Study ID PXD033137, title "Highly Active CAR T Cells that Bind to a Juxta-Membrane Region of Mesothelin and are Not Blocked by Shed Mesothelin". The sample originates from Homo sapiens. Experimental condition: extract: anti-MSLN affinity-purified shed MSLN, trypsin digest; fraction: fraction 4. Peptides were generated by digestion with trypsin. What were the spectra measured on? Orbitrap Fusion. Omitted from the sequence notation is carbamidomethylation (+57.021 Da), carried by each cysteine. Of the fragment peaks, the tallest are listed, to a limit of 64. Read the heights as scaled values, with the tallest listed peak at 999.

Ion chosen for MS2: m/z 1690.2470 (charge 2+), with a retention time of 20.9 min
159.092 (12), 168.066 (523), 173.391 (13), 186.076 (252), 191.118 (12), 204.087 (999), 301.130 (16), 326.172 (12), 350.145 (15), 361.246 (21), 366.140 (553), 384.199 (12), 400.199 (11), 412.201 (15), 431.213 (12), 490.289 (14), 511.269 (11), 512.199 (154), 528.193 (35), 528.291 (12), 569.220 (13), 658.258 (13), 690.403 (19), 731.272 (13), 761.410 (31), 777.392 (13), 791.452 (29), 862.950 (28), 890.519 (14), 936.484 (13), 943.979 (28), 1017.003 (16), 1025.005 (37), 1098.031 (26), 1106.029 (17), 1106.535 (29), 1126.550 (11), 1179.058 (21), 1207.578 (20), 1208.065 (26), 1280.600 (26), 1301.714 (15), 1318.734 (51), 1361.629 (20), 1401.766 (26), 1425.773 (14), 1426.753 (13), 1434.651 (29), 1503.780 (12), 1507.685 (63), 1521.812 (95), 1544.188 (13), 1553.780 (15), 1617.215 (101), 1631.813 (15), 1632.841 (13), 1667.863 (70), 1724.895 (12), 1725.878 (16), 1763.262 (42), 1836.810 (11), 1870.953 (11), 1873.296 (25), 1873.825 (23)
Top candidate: KWNVTSLETLK plus an N-glycan near 2061 Da; its composition is open [90%]
Ion assignments: 159.092 = immonium W, 168.066 = HexNAc-2H2O, 186.076 = HexNAc-H2O, 204.087 = HexNAc, 301.130 = internal WN, 361.246 = y3, 366.140 = HexHexNAc, 400.199 = internal WNV, 412.201 = b3-NH3, 431.213 = internal TSLE, 490.289 = y4, 511.269 = b4-NH3, 512.199 = HexHexNAcFuc, 528.193 = Hex2HexNAc, 528.291 = b4, 690.403 = y6, 761.410 = Y1^2, 791.452 = y7, 862.950 = Y2^2, 890.519 = y8, 943.979 = Y3^2, 1025.005 = Y4^2, 1106.029 = Y5^2, 1106.535 = Y5^2 isotope, 1318.734 = Y0, 1521.812 = Y1, 1667.863 = Y1+Fuc, 1724.895 = Y2, 1870.953 = Y2+Fuc